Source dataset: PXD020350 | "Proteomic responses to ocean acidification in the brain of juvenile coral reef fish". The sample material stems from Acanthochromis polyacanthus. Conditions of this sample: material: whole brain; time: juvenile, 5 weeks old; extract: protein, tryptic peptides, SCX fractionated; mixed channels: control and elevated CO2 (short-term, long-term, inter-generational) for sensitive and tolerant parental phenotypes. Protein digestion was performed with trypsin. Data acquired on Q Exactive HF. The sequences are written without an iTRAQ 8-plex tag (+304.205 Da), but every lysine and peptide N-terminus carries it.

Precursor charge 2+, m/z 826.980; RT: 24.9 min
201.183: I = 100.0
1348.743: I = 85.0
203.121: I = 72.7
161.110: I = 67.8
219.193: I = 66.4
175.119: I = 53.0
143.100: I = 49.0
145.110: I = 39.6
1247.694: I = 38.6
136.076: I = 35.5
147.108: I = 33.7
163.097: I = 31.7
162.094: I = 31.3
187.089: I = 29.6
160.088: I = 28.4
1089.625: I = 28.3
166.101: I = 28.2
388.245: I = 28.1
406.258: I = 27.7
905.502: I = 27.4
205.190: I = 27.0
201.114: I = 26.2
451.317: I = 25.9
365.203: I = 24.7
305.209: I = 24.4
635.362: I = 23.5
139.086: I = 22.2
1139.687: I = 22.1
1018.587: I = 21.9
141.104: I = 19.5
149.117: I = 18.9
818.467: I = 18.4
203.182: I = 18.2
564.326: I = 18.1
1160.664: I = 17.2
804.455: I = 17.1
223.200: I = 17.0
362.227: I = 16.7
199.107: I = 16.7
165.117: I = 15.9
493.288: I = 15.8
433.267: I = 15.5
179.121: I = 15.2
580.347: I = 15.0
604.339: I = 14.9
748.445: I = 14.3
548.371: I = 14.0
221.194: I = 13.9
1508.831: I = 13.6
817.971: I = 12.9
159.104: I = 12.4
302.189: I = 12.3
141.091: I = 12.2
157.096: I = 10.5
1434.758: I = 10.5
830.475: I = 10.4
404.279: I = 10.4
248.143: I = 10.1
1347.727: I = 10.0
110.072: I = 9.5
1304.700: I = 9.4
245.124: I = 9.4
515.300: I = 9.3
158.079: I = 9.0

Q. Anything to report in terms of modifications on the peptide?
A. No, there is none to report.

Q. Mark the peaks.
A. 175.119 is y1, 1247.694 is y13, 1089.625 is y11, 406.258 is b1, 905.502 is y9, 305.209 is tag ion, 635.362 is b4, 1018.587 is y10, 818.467 is prec-NH3++, 564.326 is b3, 1160.664 is y12, 804.455 is y8, 493.288 is b2, 604.339 is y6, 748.445 is b5, 817.971 is prec-H2O++, 245.124 is y2-NH3

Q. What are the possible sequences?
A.
1. TSAALTTVGTAISR [0.99]

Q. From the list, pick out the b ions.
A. b1, b2, b3, b4 and b5.

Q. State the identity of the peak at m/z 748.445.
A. m/z 748.445 is identified as b5, representing the first 5 residues (TSAAL), charge 1+.

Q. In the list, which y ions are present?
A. y1, y6, y8, y9, y10, y11, y12 and y13.